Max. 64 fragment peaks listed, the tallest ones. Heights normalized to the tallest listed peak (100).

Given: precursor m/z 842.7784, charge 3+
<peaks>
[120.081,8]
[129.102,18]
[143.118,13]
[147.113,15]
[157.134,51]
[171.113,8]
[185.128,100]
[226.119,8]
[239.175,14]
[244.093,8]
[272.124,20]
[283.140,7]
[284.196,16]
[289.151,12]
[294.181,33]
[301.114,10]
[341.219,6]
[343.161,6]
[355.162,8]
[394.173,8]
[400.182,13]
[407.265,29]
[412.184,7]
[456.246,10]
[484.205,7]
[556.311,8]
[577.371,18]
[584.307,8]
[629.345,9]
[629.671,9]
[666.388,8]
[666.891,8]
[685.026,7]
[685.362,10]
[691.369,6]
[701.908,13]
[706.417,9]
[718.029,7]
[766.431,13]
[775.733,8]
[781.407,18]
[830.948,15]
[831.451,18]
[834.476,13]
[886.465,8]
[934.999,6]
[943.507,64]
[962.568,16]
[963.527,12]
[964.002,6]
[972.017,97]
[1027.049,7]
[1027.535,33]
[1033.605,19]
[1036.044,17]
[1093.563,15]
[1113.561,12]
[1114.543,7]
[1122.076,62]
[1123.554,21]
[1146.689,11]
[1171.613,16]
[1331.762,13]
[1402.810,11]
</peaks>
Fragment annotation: 147.113: y1 +K, 294.181: y2 +F, 407.265: y3 +L, 577.371: y5 +GI, 706.417: y6 +E, 834.476: y7 +Q, 962.568: y8 +K, 1033.605: y9 +A, 1146.689: y10 +L, 1331.762: y12 +GQ, 666.388: y12^2+, 1402.810: y13 +A, 701.908: y13^2+, 766.431: y14^2+ +E, 830.948: y15^2+ +E, 943.507: y17^2+ +PQ, 972.017: y18^2+ +G, 1036.044: y19^2+ +Q, 1093.563: y20^2+ +D, 1122.076: y21^2+ +G, 1171.613: y22^2+ +V, 781.407: y22^3+, 185.128: b2 +LA, 284.196: b3 +V, 341.219: b4 +G, 456.246: b5 +D, 584.307: b6 +Q, 129.102: y1-18, 886.465: y16-17^2+, 934.999: y17-17^2+, 1027.049: y19-18^2+, 1027.535: y19-17^2+, 1113.561: y21-17^2+, 157.134: a2, 556.311: a6, 143.118: internal-AV-28, 171.113: internal-AV, 226.119: internal-PQ, 244.093: internal-DQ, 272.124: internal-VGD, 283.140: internal-QGP, 301.114: internal-GDQ, 343.161: internal-AVGD, 355.162: internal-PQE, 400.182: internal-VGDQ, 412.184: internal-GPQE, 484.205: internal-PQEE, 120.081: Imm-F, 666.891: y12^2+ M+1, 831.451: y15^2+ M+1
What it could be:
1. LAVGDQGPQEEAGQLAKQEGILFK 0.99
Chemical formula: C111H180N30O37; Residues the ladder does not order: L1-A2, P8-Q9, G13-Q14, G20-I21

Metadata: Conditions of this sample: run type: standard. The technique used to fragment the peptides was HCD. Origin: chemical peptide synthesis.